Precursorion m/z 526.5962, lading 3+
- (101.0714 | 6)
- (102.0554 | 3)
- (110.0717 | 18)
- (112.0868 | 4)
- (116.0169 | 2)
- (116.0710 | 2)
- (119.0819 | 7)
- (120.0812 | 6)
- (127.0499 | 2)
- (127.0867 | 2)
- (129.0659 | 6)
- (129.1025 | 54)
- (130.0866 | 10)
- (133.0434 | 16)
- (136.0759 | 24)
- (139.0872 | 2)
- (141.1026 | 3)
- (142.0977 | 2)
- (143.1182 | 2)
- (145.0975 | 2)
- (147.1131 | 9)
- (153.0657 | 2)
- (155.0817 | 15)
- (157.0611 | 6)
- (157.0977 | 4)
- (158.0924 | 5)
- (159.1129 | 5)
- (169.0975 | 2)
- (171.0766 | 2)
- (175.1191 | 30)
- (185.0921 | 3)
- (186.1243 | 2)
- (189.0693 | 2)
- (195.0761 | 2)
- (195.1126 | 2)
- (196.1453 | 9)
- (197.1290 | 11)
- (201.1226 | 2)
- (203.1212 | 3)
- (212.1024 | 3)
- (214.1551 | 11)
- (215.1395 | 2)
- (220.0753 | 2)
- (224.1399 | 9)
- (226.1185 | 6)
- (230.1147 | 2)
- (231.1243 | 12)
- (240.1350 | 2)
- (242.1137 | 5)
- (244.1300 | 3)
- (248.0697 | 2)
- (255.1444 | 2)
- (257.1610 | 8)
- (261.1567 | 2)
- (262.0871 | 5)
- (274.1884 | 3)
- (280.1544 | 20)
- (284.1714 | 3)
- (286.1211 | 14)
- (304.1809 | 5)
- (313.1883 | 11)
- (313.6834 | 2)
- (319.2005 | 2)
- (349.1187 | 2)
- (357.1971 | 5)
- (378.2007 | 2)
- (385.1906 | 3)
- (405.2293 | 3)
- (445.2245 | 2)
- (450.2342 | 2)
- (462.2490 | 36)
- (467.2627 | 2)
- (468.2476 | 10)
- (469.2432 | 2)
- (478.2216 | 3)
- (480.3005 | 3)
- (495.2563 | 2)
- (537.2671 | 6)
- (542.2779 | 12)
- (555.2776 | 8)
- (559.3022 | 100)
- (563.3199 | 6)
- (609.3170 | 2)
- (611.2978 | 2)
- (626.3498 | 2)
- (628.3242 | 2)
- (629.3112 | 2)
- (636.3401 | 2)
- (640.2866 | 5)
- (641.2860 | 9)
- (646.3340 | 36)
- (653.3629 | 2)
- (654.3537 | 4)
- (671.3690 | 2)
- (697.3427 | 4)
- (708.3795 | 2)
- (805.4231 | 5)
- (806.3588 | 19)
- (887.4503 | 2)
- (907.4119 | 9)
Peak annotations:
ion	m/z
y1	175.1191
y2	274.1884
y3	405.2293
y4	462.2490
y5	559.3022
y5 2+	280.1544
y6	646.3340
y7	806.3588
y8	907.4119
b6	671.3690
y1-NH3	158.0924
y2-NH3	257.1610
y4-NH3	445.2245
y5-NH3	542.2779
y6-H2O	628.3242
y6-NH3	629.3112
b2-H2O	224.1399
b4-H2O	467.2627
b4-NH3	468.2476
b5-NH3	555.2776
b6-H2O	653.3629
b7-NH3 2+	378.2007
a1	101.0714
a2	214.1551
internal-PG-CO	127.0867
internal-PG	155.0817
internal-SP-CO	157.0977
internal-SP	185.0921
internal-GM	189.0693
internal-VT	201.1226
internal-C[+57.0215]S-CO	220.0753
internal-SPG	242.1137
internal-KD	244.1300
internal-C[+57.0215]S	248.0697
internal-TC[+57.0215]	262.0871
internal-PGM	286.1211
internal-TC[+57.0215]S	349.1187
internal-PGMV	385.1906
imm(R-NH3)	112.0868
imm(C(cam))	133.0434
Sequences that fit: {"QLKDSVTC[+57.0215]SPGMVR": "near certain, 99%"}
Mods: carbamidomethylation on C8
Theoretical neutral mass: 1576.7701 Da
Error: -2.1 ppm
Backbone bonds with an ion: 8 of 13
Source protein: DnaJ homolog subfamily C member 1 (DNAJC1, Q96KC8)
Position in protein: 373-386
Precursor neutral mass: 1576.767 Da

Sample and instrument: Sampled organism(s): Homo sapiens. Recorded for this sample: strain: primary human umbilical vein endothelial cells (HUVEC); material: cells; extract: nuclear protein fraction; treatment: untreated control; method: Q Exactive, data-dependent label-free. Enzymatic digestion was performed using trypsin. Dissociation method: HCD.